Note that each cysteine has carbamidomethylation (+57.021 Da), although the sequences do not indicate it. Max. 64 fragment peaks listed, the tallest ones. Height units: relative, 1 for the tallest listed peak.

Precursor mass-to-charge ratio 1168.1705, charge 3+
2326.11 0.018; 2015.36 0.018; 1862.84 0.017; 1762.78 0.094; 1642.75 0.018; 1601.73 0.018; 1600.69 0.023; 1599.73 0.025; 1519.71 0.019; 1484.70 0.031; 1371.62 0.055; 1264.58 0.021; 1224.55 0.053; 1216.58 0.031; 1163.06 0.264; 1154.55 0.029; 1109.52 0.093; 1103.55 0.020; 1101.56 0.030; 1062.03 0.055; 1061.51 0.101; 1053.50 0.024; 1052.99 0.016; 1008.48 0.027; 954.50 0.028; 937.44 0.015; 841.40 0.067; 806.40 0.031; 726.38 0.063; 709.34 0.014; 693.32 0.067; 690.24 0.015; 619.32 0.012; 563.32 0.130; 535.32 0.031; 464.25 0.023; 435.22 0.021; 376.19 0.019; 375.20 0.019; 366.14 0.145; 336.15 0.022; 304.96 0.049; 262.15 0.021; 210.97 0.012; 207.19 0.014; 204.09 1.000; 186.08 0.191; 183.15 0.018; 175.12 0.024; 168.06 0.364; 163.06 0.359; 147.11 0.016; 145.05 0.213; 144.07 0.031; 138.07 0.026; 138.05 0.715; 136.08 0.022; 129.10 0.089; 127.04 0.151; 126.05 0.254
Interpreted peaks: 175.12 y(1), 262.15 y(2), 464.25 b(4), 563.32 b(5), 726.38 b(6), 841.40 b(7), 954.50 b(8), 1101.56 b(9), 1216.58 b(10), 1519.71 b(13), 1264.58 y(11)-NH3, 375.20 b(3)-H2O, 535.32 a(5), 138.05 oxonium HexNAc fragment, 144.07 oxonium HexNAc fragment, 168.06 oxonium HexNAc-2H2O, 186.08 oxonium HexNAc-H2O, 204.09 oxonium HexNAc, 366.14 oxonium HexHexNAc, 1061.51 Y0++, 1163.06 Y1++, 336.15 int TYA, 376.19 int DLF, 435.22 int TYAV, 136.08 imm Y
Proposed peptide: KTYAVYDLFDTAMIN[Glycan:HexNAc2Hex6]NSR selected as M+2
Reliability: 0.90
Modified residues: an N-glycan of composition HexNAc2Hex6 on N15 | Formula: C146H230N26O70S | Monoisotopic mass: 3499.4958 Da | Share of listed intensity explained: 63% | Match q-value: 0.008 | Observed mass: 3501.490 Da (M+2 peak) | Order taken from the database: K1-A4, T11-M13, I14-N16

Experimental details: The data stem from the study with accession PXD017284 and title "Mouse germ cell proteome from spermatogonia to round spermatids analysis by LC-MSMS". Derived from Mus musculus. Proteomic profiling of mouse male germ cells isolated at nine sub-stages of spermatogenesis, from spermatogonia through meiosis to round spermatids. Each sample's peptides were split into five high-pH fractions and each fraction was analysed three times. Recorded for this sample: material: male germ cells; fraction: fraction 4. Peptides were produced with trypsin as the protease. Mass spectrometer: Q Exactive HF. Fragmentation method: HCD.